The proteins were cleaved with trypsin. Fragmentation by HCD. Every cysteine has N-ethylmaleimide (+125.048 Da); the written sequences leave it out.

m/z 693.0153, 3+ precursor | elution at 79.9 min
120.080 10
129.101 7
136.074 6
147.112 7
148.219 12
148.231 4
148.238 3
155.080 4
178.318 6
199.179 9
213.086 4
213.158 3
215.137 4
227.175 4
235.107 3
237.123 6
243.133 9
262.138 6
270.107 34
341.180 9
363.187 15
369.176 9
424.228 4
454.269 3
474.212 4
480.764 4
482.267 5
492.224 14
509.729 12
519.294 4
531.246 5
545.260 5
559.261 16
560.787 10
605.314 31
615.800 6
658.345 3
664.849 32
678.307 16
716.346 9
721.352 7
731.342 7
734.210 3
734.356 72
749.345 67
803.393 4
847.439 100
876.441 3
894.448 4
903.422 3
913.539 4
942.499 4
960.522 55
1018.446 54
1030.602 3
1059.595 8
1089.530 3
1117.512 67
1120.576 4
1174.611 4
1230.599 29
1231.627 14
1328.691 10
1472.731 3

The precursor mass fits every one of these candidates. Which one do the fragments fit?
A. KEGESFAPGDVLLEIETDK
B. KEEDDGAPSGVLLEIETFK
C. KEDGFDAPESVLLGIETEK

It's A: KEGESFAPGDVLLEIETDK.

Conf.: very high
Ions assigned: Imm-F = 120.080, y1-H2O = 129.101, y1 = 147.112, internal PG = 155.080, internal LL-CO = 199.179, internal VL = 213.158, internal LE-CO = 215.137, internal LL = 227.175, internal SF = 235.107, internal LE = 243.133, y2 = 262.138, internal PGD = 270.107, y3 = 363.187, internal PGDV = 369.176, y7++ = 424.228, y4-H2O = 474.212, y8++ = 480.764, y4 = 492.224, b10++ = 509.729, b5 = 531.246, b11++ = 559.261, y5 = 605.314, b12++ = 615.800, y12++ = 664.849, b6 = 678.307, y6-H2O = 716.346, a7 = 721.352, b7-H2O = 731.342, y6 = 734.356, b7 = 749.345, y7 = 847.439, b9 = 903.422, y8 = 960.522, b10 = 1018.446, y9 = 1059.595, b11 = 1117.512, y10 = 1174.611, b12 = 1230.599, y11 = 1231.627, y12 = 1328.691, b14 = 1472.731